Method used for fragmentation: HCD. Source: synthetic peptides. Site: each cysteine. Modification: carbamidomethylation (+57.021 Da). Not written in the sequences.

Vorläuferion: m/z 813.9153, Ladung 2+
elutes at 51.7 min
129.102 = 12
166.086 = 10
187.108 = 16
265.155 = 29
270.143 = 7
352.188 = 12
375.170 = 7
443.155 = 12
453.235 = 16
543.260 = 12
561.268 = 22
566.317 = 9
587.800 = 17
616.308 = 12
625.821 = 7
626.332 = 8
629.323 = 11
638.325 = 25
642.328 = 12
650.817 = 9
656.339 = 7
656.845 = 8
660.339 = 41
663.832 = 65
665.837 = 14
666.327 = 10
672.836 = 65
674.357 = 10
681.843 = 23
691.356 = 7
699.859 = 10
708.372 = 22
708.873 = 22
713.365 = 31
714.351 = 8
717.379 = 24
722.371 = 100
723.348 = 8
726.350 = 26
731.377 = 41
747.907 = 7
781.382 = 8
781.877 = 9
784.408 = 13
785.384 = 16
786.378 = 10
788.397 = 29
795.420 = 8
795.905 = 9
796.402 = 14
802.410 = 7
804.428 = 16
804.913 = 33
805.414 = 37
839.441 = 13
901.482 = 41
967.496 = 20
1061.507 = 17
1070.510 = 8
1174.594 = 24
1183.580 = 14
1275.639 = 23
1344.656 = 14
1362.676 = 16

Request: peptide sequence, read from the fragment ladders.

The precursor ion at m/z 813.9153 carries charge 2+, so its neutral mass is 1625.816 Da.

Start at 19.018 (water plus a proton) and follow the y series from the C-terminus:
y1 166.086: +147.068 = F
y2 265.155: +99.069 = V
y3 352.188: +87.033 = S
y4 453.235: +101.047 = T
y5 566.317: +113.082 = L/I
y6 726.350: +160.033 = C(+57.02)
y7 839.441: +113.091 = L/I
y8 967.496: +128.055 = Q
Intact peptide (MH+) less the final y ion: 659.33 = a gap, not read here

Reading the b ions from the N-terminus, with a proton (1.007) as the start:
b(n) 561.268: +560.261 = a gap, not read here
b(n) 660.339: +99.071 = V
b(n) 788.397: +128.058 = Q
b(n) 901.482: +113.085 = L/I
b(n) 1061.507: +160.025 = C(+57.02)
b(n) 1174.594: +113.087 = L/I
b(n) 1275.639: +101.045 = T
b(n) 1362.676: +87.037 = S
MH+ minus water minus the last b ion: 246.14 = perhaps F + V (order unknown)

These steps get as far as [560.261 Da]VQLCLTSVF, leaving the gaps open. Mass does not tell L from I, so L stands for either.

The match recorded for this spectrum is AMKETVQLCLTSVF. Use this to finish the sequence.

560.261: AMKET, 560.263 by calculation
Whole peptide: calculated 1625.816 Da, measured 1625.816.

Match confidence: 99%
Peak identities: y(1) (166.086), y(2) (265.155), y(3) (352.188), y(4) (453.235), y(5) (566.317), y(6) (726.350), y(7) (839.441), y(8) (967.496), b(5) (561.268), b(6) (660.339), b(7) (788.397), b(8) (901.482), b(9) (1061.507), b(10) (1174.594), b(10)++ (587.800), b(11) (1275.639), b(11)++ (638.325), b(12) (1362.676), b(12)++ (681.843), b(13)++ (731.377), b(5)-H2O (543.260), b(6)-H2O (642.328), b(11)-H2O++ (629.323), b(12)-H2O (1344.656), b(12)-H2O++ (672.836), b(13)-H2O++ (722.371), parent-H2O++ (804.913), internal SV (187.108), internal CLT (375.170), parent-H2O++ iso1 (805.414)